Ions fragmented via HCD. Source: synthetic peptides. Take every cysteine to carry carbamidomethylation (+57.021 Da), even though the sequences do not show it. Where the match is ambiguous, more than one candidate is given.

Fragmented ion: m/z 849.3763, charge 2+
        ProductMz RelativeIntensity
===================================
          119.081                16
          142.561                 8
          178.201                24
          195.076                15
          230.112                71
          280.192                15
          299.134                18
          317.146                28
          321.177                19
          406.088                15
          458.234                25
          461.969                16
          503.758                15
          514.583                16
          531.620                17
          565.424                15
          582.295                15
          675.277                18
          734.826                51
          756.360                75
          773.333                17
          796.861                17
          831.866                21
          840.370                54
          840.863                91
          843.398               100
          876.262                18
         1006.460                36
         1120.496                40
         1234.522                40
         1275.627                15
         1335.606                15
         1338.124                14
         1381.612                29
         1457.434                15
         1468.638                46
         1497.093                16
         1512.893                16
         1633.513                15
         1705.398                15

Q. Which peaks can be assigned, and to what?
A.
321.177: y3 +SSK
458.234: y4 +H
756.360: y7 +PNS
843.398: y8 +S
1006.460: y9 +Y
1120.496: y10 +N
1381.612: y12 +FN
1468.638: y13 +S
734.826: y13++
230.112: b2 +TQ
317.146: b3 +S
299.134: b3-H2O
675.277: b6-NH3
840.370: parent-H2O++
840.863: parent-NH3++

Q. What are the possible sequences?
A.
1. TQSFNNYSPNSHSSK | 99%

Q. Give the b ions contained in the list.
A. b2 and b3.